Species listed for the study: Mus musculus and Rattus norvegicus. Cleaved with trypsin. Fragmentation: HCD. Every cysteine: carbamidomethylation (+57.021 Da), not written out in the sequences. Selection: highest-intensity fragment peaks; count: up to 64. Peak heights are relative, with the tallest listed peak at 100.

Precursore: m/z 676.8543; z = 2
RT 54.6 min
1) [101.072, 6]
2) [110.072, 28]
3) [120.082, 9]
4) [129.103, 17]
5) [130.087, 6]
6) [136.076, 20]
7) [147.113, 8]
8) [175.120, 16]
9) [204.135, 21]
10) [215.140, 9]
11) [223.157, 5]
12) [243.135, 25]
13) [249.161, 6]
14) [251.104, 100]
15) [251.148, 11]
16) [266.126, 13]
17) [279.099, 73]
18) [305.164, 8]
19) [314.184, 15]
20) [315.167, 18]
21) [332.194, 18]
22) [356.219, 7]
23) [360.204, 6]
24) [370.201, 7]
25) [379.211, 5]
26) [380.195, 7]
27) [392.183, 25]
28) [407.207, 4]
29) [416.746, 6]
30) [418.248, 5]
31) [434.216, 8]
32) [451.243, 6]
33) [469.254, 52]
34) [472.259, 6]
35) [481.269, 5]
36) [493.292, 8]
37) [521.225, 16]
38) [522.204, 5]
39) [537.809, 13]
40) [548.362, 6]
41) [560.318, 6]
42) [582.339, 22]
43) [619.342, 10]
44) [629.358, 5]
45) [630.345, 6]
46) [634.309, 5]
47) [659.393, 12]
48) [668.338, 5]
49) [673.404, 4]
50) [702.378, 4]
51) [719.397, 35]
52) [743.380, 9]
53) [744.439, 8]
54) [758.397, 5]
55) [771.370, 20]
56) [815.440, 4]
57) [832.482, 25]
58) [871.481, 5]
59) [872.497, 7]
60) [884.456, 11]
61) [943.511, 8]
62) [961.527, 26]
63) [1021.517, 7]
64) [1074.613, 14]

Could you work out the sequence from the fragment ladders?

Since the precursor at m/z 676.8543 has charge 2+, its neutral mass is 1351.694 Da.

Reading from the C-terminal end, the y series starts at water plus a proton (19.018):
y1 147.113: +128.095 = K
y2 204.135: +57.022 = G
y3 332.194: +128.059 = Q
y4 469.254: +137.060 = H
y5 582.339: +113.085 = L/I
y6 719.397: +137.058 = H
y7 832.482: +113.085 = L/I
y8 961.527: +129.045 = E
y9 1074.613: +113.086 = L/I
From the final y ion to the whole peptide (MH+): 278.09 = a gap (could be D + Y, or M + M(+15.99), in either order)

b series from the N-terminal end, starting value H+ (1.007):
b2 279.099: +278.092 = a gap (could be D + Y, or F + M, or M + M(+15.99), in either order)
b3 392.183: +113.084 = L/I
b4 521.225: +129.042 = E
b5 634.309: +113.084 = L/I
b6 771.370: +137.061 = H
b7 884.456: +113.086 = L/I
b8 1021.517: +137.061 = H
Spacing between the final b ion and MH+ minus water: 313.17 = residues not identified by this step

So far the sequence reads [278.092 Da]LELHLHQGK, with masses in place of the unread parts. Each L may be isoleucine.

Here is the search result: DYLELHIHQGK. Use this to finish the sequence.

278.092 Da is DY, whose residues add up to 278.090.
Whole peptide: calculated 1351.688 Da, measured 1351.694.

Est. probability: 99%
Labelled peaks: a2 at 251.104, b2 at 279.099, y4 at 469.254, y6 at 719.397, immonium H at 110.072, y8 at 961.527, y7 at 832.482, int. LE at 243.135, b3 at 392.183, y5 at 582.339, y2 at 204.135, immonium Y at 136.076, b6 at 771.370, y3 at 332.194, y3-NH3 at 315.167, y1-H2O at 129.103, b4 at 521.225, y3-H2O at 314.184, y9 at 1074.613, y9²⁺ at 537.809, int. HQ at 266.126, b7 at 884.456, y10²⁺ at 619.342, a6 at 743.380, int. LE-CO at 215.140, y1 at 147.113, y8-H2O at 943.511, int. ELH at 380.195, b8 at 1021.517, int. LEL at 356.219, y1-NH3 at 130.087, y4-H2O at 451.243, y7²⁺ at 416.746, immonium Q at 101.072, y8-H2O²⁺ at 472.259, y6²⁺ at 360.204, y8²⁺ at 481.269, b5 at 634.309, int. IHQ at 379.211, precursor-NH3²⁺ at 668.338, y6-NH3 at 702.378